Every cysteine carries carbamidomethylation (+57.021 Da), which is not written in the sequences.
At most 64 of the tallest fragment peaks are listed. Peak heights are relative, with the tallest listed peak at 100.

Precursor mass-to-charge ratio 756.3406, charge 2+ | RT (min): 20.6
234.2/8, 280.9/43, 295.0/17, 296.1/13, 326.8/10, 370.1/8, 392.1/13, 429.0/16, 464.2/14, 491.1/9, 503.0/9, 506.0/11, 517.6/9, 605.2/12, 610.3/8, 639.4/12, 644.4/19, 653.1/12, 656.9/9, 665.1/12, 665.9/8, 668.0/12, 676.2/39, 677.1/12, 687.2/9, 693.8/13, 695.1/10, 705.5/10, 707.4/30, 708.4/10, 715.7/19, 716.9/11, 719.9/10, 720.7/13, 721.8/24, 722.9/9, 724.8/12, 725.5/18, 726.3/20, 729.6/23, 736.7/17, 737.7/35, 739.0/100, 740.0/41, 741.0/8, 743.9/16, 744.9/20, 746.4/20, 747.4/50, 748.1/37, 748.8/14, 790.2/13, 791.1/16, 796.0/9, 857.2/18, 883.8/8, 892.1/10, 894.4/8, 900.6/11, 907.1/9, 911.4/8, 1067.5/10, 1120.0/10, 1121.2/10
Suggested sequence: (pyro)-QASEADHNANVSASK (0.99)
Mods: cyclisation to pyroglutamate on the N-terminus
Chemical formula: C60H94N20O26
Calculated mass: 1510.6648 Da
Error: +1.2 ppm
Share of listed intensity explained: 21%
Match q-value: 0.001
Residues the ladder does not order: Q1-A2, S3-D6, S12-A13, S14-K15
Fragment assignments:
y2	234.2
y4	392.1
y5	491.1
y6	605.2
y7	676.2
y8	790.2
y9++	464.2
y13++	665.1
b9	907.1
precursor-H2O++	747.4
precursor-NH3++	748.1
y7 13C	677.1

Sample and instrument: Protease for the digest: trypsin. Fragmented by CID. Low-resolution MS/MS; allow 0.5 m/z on fragment masses.